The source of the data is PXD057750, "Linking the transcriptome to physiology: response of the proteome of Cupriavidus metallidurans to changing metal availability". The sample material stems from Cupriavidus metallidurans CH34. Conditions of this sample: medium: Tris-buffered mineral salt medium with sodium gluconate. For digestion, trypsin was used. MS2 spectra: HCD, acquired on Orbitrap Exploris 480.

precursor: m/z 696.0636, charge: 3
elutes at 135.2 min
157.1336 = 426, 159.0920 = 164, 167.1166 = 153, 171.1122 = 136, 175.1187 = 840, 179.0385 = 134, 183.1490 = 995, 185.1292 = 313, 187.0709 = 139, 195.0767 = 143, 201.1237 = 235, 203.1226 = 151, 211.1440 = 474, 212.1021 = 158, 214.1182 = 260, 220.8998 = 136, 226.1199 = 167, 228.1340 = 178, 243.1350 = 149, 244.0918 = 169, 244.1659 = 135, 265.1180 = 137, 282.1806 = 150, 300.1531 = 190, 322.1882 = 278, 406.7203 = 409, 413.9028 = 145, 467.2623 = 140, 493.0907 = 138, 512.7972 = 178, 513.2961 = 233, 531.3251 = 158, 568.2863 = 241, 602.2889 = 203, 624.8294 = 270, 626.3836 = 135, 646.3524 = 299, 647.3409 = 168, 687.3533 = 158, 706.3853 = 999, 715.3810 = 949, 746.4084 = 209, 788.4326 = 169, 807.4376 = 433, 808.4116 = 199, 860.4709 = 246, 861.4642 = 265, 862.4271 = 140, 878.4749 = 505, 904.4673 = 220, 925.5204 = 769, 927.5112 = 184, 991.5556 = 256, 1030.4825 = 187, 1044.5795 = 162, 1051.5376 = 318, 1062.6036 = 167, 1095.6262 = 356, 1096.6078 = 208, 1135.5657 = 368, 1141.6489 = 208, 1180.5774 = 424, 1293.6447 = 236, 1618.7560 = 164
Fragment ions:
y6: 706.3853
b6: 715.3810
y1: 175.1187
b8: 925.5204
y8: 878.4749
y7: 807.4376
b7²⁺: 406.7203
b10: 1095.6262
y9: 991.5556
y8-H2O: 860.4709
b5: 602.2889
b9²⁺: 512.7972
y10: 1062.6036
y10-H2O: 1044.5795
Peptide call: KC(cam)DVVLPLVAIATPATYVR
Posterior probability: 0.99
Precursor error: +1.6 ppm; Share of listed intensity explained: 37%; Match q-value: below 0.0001; Neutral mass: 2085.169 Da